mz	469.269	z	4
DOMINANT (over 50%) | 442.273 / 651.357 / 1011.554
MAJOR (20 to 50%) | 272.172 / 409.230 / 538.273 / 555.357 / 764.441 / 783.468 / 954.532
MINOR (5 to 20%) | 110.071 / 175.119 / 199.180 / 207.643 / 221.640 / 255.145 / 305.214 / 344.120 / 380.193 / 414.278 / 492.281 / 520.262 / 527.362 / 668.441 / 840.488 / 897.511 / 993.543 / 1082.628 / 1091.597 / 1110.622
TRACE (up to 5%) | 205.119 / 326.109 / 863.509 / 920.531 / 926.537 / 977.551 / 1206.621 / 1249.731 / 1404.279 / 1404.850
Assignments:
y1 +R	175.119
y2 +P	272.172
y3 +H	409.230
y3²⁺	205.119
y4 +E	538.273
y5 +I	651.357
y6 +I	764.441
y7 +V	863.509
y8 +G	920.531
y9 +G	977.551
y11 +GG	1091.597
y12 +D	1206.621
b1 +(tmtpro)-H	442.273
b1²⁺	221.640
b2 +I	555.357
b3 +L	668.441
b4 +D	783.468
b5 +G	840.488
b6 +G	897.511
b7 +G	954.532
b8 +G	1011.554
b9 +V	1110.622
y2-NH3	255.145
y4-H2O	520.262
b8-H2O	993.543
a1	414.278
a2	527.362
a7	926.537
a9	1082.628
IEH internal	380.193
Imm-H	110.071
intact tag	305.214
Peptide call: (tmtpro)-HILDGGGGVIIEHPR (99%)
Modifications: a TMTpro tag on the N-terminus
Molecular formula: C77[13C]7H137N23[15N]2O23
Share of listed intensity explained: 93%
Bond coverage: 14 of 14
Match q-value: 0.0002
Order not shown by the fragments: none

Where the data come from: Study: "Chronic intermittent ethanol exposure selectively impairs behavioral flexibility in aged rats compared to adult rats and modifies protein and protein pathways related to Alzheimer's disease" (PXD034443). Organism: Rattus norvegicus. Sample conditions: material: hippocampus; time: young adult (8 weeks old at start); tmt mix: ethanol gavage and water gavage rats; fraction: 24. Proteins were digested with trypsin. MS/MS acquired on Q Exactive HF.